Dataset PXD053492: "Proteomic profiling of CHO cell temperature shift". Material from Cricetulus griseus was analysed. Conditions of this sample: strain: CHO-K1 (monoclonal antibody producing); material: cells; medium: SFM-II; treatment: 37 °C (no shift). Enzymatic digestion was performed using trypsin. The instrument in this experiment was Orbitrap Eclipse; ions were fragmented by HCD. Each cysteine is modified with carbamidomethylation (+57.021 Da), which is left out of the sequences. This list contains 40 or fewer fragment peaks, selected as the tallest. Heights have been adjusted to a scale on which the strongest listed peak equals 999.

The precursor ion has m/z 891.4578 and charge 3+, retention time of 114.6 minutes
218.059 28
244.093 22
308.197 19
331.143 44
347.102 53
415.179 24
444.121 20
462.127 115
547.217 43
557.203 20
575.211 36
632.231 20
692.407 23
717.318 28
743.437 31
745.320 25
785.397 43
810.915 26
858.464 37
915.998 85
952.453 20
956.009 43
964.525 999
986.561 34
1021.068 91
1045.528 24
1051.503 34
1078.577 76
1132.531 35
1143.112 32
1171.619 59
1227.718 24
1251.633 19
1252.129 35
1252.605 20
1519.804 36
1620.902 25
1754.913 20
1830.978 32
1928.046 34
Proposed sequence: AVCGEDLPPLTYEQLKDLNLLDR
Estimated confidence: 0.99
Monoisotopic mass: 2671.3527 Da; Error: -0.4 ppm; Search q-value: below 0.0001; Residues the ladder does not order: A1-V2, P9-T11, Y12-E13, Q14-L15, L18-R23
Assignments: 964.53 -> y16(2+); 462.13 -> int. CGED; 1021.07 -> y17(2+); 916.00 -> y15(2+); 1078.58 -> y18(2+); 1171.62 -> y20(2+); 347.10 -> int. CGE; 331.14 -> b3; 956.01 -> y16-NH3(2+); 858.46 -> y7; 1519.80 -> y12; 1252.13 -> y21(2+) iso1; 986.56 -> y8; 1928.05 -> y16; 1830.98 -> y15; 1143.11 -> y19(2+); 743.44 -> y6; 218.06 -> int. CG; 717.32 -> a7; 745.32 -> b7; 1227.72 -> y10; 415.18 -> int. GEDL; 632.23 -> b6; 308.20 -> int. LPP; 1251.63 -> y21(2+)